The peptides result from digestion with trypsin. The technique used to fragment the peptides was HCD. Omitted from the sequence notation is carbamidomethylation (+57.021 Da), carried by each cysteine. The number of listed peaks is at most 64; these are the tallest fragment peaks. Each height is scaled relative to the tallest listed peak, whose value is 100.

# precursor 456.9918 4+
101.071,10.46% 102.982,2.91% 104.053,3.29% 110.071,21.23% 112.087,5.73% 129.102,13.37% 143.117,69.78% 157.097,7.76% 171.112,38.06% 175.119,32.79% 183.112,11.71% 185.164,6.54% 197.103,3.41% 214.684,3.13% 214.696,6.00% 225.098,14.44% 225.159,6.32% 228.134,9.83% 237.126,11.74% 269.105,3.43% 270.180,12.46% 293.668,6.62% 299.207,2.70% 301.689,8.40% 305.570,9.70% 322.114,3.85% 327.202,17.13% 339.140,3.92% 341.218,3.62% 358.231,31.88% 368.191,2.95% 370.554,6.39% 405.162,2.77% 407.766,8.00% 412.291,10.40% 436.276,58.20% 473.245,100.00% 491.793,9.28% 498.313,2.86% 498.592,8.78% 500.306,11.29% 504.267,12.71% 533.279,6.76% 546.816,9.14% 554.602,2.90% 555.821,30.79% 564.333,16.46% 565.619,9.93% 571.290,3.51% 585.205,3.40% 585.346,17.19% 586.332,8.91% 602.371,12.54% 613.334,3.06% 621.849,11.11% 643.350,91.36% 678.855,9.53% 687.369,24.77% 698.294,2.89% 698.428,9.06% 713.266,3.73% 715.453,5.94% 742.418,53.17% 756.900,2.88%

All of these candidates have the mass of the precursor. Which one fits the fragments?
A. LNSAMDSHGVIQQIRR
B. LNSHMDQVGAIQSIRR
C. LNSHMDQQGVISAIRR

(C)

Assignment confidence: almost certain, 99%
Identified fragments: y1 at 175.119 | y5 at 602.371 | y5(2+) at 301.689 | y6 at 715.453 | y6(2+) at 358.231 | y7(2+) at 407.766 | y8(2+) at 436.276 | y9(2+) at 500.306 | y10(2+) at 564.333 | y11(2+) at 621.849 | y12(2+) at 687.369 | y13(3+) at 504.267 | y14(3+) at 533.279 | y15(3+) at 571.290 | b2 at 228.134 | b6 at 698.294 | y4-NH3 at 498.313 | y5-NH3 at 585.346 | y6-NH3 at 698.428 | y9-NH3(2+) at 491.793 | y10-NH3(2+) at 555.821 | y11-NH3(2+) at 613.334 | y12-NH3(2+) at 678.855 | b7-NH3(2+) at 405.162 | int(GVI) at 270.180 | int(NSH) at 339.140 | Imm-Q at 101.071 | Imm-M at 104.053 | Imm-H at 110.071 | Imm-R-NH3 at 112.087